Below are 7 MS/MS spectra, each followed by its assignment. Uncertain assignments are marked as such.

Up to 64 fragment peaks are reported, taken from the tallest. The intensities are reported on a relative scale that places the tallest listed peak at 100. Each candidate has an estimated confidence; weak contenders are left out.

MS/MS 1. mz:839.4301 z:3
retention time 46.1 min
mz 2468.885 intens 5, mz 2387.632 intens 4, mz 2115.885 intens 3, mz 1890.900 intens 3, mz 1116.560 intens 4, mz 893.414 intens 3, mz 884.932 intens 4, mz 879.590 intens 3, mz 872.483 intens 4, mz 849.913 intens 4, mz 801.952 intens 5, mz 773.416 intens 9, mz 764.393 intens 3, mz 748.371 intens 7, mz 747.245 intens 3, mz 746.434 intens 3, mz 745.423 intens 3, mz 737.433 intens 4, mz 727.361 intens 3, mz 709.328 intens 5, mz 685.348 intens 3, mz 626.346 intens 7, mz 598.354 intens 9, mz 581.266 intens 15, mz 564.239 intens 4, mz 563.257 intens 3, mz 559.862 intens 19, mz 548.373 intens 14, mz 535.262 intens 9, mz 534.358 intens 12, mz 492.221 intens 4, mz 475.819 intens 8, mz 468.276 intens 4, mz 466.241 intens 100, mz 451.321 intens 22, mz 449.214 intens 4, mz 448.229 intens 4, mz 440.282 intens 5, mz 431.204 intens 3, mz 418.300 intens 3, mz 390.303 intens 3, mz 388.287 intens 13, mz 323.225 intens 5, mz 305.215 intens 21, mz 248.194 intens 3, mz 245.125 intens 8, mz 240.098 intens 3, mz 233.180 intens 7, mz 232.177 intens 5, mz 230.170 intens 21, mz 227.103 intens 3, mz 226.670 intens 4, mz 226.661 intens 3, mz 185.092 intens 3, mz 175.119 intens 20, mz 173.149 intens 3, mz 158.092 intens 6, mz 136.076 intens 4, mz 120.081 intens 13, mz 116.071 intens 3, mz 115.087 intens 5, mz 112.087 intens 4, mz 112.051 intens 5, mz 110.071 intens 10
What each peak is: 466.241 is y(4), 305.215 is tag ion, 175.119 is y(1), 581.266 is y(5), 120.081 is Imm-F, 598.354 is a(3), 773.416 is b(4), 245.125 is y(2)-NH3, 626.346 is b(3), 158.092 is y(1)-NH3, 709.328 is y(6), 440.282 is a(1), 872.483 is b(5), 449.214 is y(4)-NH3, 136.076 is Imm-Y, 112.087 is Imm-R-NH3, 564.239 is y(5)-NH3, 448.229 is y(4)-H2O, 468.276 is b(1), 563.257 is y(5)-H2O, 745.423 is a(4)
Top candidate: [TMTpro]-YGTFVNEEK[TMTpro]MQN[Deamidated]GFSR (99%)
Formula: C99[13C]14H172N24[15N]4O34S | Measured neutral mass: 2515.268 Da | Residues whose order the peaks leave open: G2-T3, N6-M10, G13-S15

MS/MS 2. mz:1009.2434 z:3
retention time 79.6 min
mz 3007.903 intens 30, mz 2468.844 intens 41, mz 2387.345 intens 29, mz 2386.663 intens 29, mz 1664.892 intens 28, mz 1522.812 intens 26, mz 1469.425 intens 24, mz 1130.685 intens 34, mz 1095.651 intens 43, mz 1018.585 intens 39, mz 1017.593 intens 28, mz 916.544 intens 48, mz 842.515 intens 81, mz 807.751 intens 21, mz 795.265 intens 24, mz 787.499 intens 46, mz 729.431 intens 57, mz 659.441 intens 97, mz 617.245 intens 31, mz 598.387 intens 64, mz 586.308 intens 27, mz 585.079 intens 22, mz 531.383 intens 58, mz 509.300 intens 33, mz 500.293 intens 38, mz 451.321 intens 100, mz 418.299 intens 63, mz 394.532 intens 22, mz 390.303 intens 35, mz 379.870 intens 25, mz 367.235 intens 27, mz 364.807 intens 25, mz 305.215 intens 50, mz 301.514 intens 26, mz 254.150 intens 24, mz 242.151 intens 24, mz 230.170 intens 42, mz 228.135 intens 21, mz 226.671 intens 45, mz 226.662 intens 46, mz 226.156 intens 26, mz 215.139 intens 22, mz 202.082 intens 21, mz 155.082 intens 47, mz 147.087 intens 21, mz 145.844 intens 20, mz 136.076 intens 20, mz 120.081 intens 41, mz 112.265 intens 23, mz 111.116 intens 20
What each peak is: 451.321 is y(1), 659.441 is b(3), 842.515 is y(4), 598.387 is y(2), 418.299 is b(1), 531.383 is b(2), 729.431 is y(3), 305.215 is tag ion, 916.544 is b(5), 155.082 is int PG, 787.499 is b(4), 1095.651 is y(7), 120.081 is Imm-F, 390.303 is a(1), 1130.685 is b(7), 1017.593 is b(6), 367.235 is int PGVI, 254.150 is int PGV, 242.151 is int IQ, 215.139 is int TL, 228.135 is int IN, 202.082 is int NS
Top candidate: [TMTpro]-IIQQETLQLINSNEPGVIMFK[TMTpro] at M+2 (90%)
Formula: C124[13C]14H229N29[15N]4O39S | Measured neutral mass: 3024.708 Da (M+2 peak) | Residues whose order the peaks leave open: Q8-E14, P15-V17

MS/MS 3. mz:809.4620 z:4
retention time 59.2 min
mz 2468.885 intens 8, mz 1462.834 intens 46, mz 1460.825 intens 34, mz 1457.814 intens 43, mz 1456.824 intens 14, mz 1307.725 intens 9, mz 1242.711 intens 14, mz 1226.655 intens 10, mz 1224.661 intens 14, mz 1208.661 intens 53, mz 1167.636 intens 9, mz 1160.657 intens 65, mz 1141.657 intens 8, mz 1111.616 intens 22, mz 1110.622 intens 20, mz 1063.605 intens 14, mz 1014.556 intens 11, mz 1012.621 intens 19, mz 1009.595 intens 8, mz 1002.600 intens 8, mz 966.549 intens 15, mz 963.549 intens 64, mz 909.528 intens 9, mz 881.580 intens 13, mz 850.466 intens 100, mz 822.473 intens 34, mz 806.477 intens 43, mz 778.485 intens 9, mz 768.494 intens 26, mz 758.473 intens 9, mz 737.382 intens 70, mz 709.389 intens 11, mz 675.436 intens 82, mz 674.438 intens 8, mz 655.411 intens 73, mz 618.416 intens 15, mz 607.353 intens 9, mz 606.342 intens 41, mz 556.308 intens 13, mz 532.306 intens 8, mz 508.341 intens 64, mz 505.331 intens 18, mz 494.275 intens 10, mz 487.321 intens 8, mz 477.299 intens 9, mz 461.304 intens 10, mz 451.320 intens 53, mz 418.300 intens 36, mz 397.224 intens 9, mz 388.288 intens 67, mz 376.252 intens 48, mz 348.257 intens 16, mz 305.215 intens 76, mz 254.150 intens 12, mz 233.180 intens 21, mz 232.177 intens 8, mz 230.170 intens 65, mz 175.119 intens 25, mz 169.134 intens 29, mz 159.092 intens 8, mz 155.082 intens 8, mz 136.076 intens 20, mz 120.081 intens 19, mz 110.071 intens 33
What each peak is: 675.436 is b(4), 305.215 is tag ion, 1208.661 is y(10), 1457.814 is b(22)-NH3(2+), 418.300 is b(1), 822.473 is b(5), 110.071 is Imm-H, 175.119 is y(1), 1111.616 is y(9), 505.331 is b(2), 618.416 is b(3), 556.308 is y(9)(2+), 254.150 is int PVG, 1014.556 is y(8), 494.275 is int PPWL, 758.473 is b(5)-CH4SO, 397.224 is int PWL, 1307.725 is y(11), 159.092 is Imm-W, 487.321 is b(2)-H2O
Top candidate: [TMTpro]-ISLGM[Oxidation]PVGPNAHK[TMTpro]VPPPWLIAMQR at M+1 (75%); [TMTpro]-ISLGM[Oxidation]PVGPN[Deamidated]AHK[TMTpro]VPPPWLIAMQR (10%); anything else (15%)
Measured neutral mass: 3233.819 Da (M+1 peak)

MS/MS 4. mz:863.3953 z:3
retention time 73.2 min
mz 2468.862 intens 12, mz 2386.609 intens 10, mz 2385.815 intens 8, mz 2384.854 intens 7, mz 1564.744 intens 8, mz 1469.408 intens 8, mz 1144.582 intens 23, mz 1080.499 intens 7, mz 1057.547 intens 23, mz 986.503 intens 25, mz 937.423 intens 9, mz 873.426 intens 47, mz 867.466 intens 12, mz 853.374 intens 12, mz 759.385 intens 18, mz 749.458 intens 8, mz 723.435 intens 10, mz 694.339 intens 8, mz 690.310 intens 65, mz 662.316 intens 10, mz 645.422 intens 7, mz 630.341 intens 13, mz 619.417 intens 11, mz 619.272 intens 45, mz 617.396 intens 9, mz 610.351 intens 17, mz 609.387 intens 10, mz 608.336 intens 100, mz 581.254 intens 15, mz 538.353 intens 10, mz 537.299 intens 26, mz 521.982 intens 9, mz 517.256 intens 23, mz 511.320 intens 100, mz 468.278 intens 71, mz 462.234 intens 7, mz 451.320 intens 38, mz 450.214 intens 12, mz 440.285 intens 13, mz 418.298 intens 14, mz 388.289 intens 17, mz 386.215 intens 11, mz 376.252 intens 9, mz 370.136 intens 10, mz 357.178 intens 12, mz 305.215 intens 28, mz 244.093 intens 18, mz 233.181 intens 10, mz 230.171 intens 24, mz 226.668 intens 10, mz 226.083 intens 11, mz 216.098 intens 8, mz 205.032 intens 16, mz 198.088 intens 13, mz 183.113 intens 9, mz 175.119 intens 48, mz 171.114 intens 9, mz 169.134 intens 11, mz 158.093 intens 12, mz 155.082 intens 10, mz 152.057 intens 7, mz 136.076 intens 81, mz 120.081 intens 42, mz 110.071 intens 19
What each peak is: 136.076 is Imm-Y, 468.278 is b(1), 690.310 is b(3), 175.119 is y(1), 873.426 is y(7)-CH4SO, 619.272 is b(2), 305.215 is tag ion, 986.503 is y(8)-CH4SO, 517.256 is y(4)-CH4SO, 1144.582 is y(10)-CH4SO, 1057.547 is y(9)-CH4SO, 759.385 is y(6)-CH4SO, 581.254 is y(4), 630.341 is y(5)-CH4SO, 440.285 is a(1), 158.093 is y(1)-NH3, 357.178 is int INE, 450.214 is y(3), 853.374 is b(4), 386.215 is y(3)-CH4SO, 662.316 is a(3), 937.423 is y(7), 694.339 is y(5), 462.234 is int AYNI, 1080.499 is b(6)
Top candidate: [TMTpro]-YC[Trioxidation]AYNIGDQSAINELMQM[Oxidation]R (80%); [TMTpro]-YC[Trioxidation]AYNIGDQSAINELM[Oxidation]QMR (5%)
Measured neutral mass: 2587.164 Da

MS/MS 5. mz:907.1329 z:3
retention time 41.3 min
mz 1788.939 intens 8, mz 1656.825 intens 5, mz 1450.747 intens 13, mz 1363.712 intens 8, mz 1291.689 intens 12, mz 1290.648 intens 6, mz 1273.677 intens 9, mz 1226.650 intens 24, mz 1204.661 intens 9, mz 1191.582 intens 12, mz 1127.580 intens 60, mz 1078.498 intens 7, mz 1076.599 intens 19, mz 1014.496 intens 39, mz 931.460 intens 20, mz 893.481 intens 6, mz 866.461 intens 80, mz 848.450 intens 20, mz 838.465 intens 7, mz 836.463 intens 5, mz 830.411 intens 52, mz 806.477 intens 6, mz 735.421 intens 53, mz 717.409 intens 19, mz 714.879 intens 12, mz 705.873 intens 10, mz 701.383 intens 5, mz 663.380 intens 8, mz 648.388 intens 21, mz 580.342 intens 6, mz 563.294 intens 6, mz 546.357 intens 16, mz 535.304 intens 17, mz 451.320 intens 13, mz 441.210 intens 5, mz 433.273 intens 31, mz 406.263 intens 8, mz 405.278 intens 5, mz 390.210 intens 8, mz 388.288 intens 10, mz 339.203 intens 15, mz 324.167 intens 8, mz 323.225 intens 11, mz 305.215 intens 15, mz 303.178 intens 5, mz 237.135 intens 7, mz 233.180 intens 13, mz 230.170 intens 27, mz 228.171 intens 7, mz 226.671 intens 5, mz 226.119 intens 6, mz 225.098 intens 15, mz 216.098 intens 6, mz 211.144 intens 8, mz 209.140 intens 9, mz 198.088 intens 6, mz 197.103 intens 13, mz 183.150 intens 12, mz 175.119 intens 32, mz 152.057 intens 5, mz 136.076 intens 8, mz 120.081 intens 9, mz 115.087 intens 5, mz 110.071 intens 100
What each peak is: 110.071 is Imm-H, 866.461 is b(5), 1127.580 is y(11)-CH4SO, 735.421 is b(4), 830.411 is y(8), 1014.496 is y(10)-CH4SO, 175.119 is y(1), 1226.650 is y(12)-CH4SO, 648.388 is b(3), 931.460 is y(9), 848.450 is b(5)-H2O, 717.409 is b(4)-H2O, 1076.599 is b(7), 535.304 is b(2), 339.203 is int PIQ, 305.215 is tag ion, 225.098 is int SH, 1450.747 is y(14)-CH4SO, 197.103 is int SH-CO, 1291.689 is b(9), 714.879 is b(10)(2+), 1191.582 is y(11), 183.150 is int PI-CO, 705.873 is b(10)-H2O(2+), 1204.661 is b(8), 209.140 is int HV-CO, 1273.677 is b(9)-H2O, 211.144 is int PI, 406.263 is b(1), 1363.712 is y(13)-CH4SO, 1788.939 is y(17)-CH4SO, 324.167 is int SHV, 390.210 is y(4), 1078.498 is y(10), 838.465 is a(5), 237.135 is int HV, 563.294 is int PIQSH, 198.088 is int QS-H2O, 216.098 is int QS, 226.119 is int PQ, 1290.648 is y(12), 441.210 is int PQSQ, 303.178 is y(3)
Top candidate: [TMTpro]-TELSMPIQSHVIM[Oxidation]TPQSQSAGR at M+1 (99%)
Formula: C108[13C]7H193N31[15N]2O38S2 | Measured neutral mass: 2718.377 Da (M+1 peak) | Residues whose order the peaks leave open: P6-I7, P15-Q18, A20-G21

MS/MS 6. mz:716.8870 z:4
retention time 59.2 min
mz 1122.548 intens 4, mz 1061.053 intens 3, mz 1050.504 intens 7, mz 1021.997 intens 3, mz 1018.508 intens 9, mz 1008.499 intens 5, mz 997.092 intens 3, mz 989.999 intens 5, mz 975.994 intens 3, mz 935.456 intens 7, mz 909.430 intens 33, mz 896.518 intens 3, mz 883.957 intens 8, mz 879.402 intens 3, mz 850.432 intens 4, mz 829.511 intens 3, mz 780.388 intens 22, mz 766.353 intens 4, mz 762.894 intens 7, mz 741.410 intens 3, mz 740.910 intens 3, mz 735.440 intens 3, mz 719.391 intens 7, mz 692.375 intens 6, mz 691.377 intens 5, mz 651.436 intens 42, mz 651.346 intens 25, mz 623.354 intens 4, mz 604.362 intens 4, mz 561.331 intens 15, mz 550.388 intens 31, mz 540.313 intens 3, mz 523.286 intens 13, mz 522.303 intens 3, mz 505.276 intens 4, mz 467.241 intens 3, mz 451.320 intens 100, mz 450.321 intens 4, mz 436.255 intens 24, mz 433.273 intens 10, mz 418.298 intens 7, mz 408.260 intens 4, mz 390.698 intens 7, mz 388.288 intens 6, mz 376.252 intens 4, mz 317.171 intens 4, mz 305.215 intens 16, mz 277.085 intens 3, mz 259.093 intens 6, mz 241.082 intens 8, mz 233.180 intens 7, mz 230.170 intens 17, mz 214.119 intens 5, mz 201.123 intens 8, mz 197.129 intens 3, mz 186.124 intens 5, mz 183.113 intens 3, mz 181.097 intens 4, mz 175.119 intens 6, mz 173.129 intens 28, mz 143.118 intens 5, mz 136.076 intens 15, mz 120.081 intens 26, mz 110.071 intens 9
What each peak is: 451.320 is y(1), 651.436 is y(3), 909.430 is b(5), 550.388 is y(2), 173.129 is int TV-CO, 120.081 is Imm-F, 651.346 is b(3), 436.255 is b(1), 780.388 is b(4), 305.215 is tag ion, 523.286 is b(2), 201.123 is int TV, 883.957 is b(12)(2+), 241.082 is int EE-H2O, 762.894 is b(10)(2+), 1050.504 is b(15)(2+), 259.093 is int EE, 214.119 is int VN, 1008.499 is b(6), 186.124 is int VN-CO, 505.276 is b(2)-H2O, 408.260 is a(1), 1122.548 is b(7), 623.354 is a(3), 277.085 is int EM[Oxidation], 540.313 is y(7)-H2O(2+), 1021.997 is b(14)(2+), 183.113 is int TV-H2O
Top candidate: [TMTpro]-MSQEEVNVFRLEM[Oxidation]EGITVK[TMTpro] at M+1 (99%)
Formula: C112[13C]14H209N27[15N]4O39S2 | Measured neutral mass: 2863.519 Da (M+1 peak) | Residues whose order the peaks leave open: V8-R10, L11-E12, M13-E14

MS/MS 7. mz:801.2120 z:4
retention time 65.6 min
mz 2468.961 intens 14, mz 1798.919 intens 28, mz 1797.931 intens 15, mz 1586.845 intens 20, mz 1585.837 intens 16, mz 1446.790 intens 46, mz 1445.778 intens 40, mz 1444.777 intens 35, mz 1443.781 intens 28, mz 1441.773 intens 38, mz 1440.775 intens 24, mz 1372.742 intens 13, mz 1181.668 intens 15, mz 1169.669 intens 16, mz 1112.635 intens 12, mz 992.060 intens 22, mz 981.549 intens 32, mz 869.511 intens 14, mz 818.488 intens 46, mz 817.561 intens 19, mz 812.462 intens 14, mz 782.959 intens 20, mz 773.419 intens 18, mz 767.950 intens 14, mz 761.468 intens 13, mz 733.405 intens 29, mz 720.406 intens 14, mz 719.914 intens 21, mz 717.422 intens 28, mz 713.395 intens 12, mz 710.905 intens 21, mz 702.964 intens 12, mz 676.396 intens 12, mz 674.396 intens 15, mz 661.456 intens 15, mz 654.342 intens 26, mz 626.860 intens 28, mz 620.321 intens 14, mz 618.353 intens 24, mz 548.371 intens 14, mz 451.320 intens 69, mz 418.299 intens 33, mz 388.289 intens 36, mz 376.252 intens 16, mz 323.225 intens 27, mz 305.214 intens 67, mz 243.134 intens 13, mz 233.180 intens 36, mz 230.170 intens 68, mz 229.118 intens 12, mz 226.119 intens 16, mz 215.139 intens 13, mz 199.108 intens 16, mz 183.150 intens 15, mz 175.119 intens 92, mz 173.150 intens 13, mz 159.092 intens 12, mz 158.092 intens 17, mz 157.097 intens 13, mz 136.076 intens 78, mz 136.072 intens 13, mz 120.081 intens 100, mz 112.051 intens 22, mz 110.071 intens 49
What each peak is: 120.081 is Imm-F, 175.119 is y(1), 136.076 is Imm-Y, 305.214 is tag ion, 818.488 is y(8), 981.549 is y(9), 1586.845 is y(15) iso1, 158.092 is y(1)-NH3, 1585.837 is y(15), 1181.668 is y(11), 1797.931 is y(17), 761.468 is y(7)
Top candidate: [TMTpro]-K[TMTpro]SFK[TMTpro]PDFGAESIYGGFLLGVR at M+1 (90%)
Formula: C132[13C]21H237N29[15N]6O38 | Measured neutral mass: 3200.819 Da (M+1 peak) | Residues whose order the peaks leave open: K1-K4, P5-D6, F7-E10, S11-I12, G15-V20

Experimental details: The biological material was derived from Homo sapiens. Sample conditions: strain: LNCaP; material: nuclear lysate. The proteins underwent trypsin digestion. MS instrument: Orbitrap Exploris 480 | fragmentation: HCD.